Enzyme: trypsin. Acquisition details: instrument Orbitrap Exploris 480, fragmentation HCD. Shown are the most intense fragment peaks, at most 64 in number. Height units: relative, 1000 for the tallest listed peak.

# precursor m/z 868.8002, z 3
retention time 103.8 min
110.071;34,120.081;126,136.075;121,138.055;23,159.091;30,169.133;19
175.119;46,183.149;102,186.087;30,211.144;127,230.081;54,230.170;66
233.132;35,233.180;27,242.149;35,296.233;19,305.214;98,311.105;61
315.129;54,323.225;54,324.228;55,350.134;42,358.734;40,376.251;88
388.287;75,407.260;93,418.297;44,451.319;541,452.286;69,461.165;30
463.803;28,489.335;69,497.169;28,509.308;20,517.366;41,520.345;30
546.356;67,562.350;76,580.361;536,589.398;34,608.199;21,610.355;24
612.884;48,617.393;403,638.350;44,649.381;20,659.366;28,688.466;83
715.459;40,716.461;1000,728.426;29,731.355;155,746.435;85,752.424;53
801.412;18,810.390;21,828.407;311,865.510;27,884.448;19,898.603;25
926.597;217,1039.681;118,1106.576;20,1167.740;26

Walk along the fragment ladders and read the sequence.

The 3+ precursor at m/z 868.8002 corresponds to a neutral mass of 2603.379 Da.

Stepping through the y ions from the C-terminus, beginning from water plus a proton (19.018):
y1 451.319: +432.301 = K(+304.21)
y2 580.361: +129.042 = E
y3 731.355: +150.994 = C(+47.98)
y4 828.407: +97.052 = P
From the last y ion to the whole peptide (MH+): 1775.98 = unidentified residues

Starting from a proton (1.007), the b series reads from the N-terminus:
b1 376.251: +375.244 = A with the terminal +304.21
b2 489.335: +113.084 = L/I
b3 546.356: +57.021 = G
b4 617.393: +71.037 = A
b5 716.461: +99.068 = V
b7 926.597: +210.136 = a gap, perhaps L/I + P
b8 1039.681: +113.084 = L/I
b9 1167.740: +128.059 = Q

Given the precursor mass, the b ion at 1167.740 and the y ion at 828.407 break bonds that are 609.25 apart: unidentified residues

So far the sequence reads (+304.21)-ALGAV<210.136>LQ<609.25>PC(+47.98)EK(+304.21), with masses in place of the unread parts. Leu and Ile weigh the same, so both are written L.

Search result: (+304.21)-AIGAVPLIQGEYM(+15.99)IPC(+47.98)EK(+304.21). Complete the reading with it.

The gap of 210.136 is PL, calculated 210.137.
The gap of 609.25 is GEYM(+15.99)I, calculated 609.247.
The peptide's calculated mass is 2603.384 Da.

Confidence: 0.90
Annotated peaks: 451.319: y1, 580.361: y2, 731.355: y3, 828.407: y4, 376.251: b1, 489.335: b2, 546.356: b3, 617.393: b4, 716.461: b5, 926.597: b7, 1039.681: b8, 1167.740: b9, 562.350: y2-H2O, 810.390: y4-H2O, 589.398: a4, 688.466: a5, 898.603: a7, 183.149: int(PL-CO), 186.087: int(QG), 211.144: int(PL), 242.149: int(IQ), 311.105: int(YM(+15.99)), 315.129: int(QGE), 324.228: int(PLI), 350.134: int(GEY), 452.286: int(PLIQ), 497.169: int(GEYM(+15.99)), 509.308: int(PLIQG), 638.350: int(PLIQGE), 136.075: imm Y, 305.214: whole tag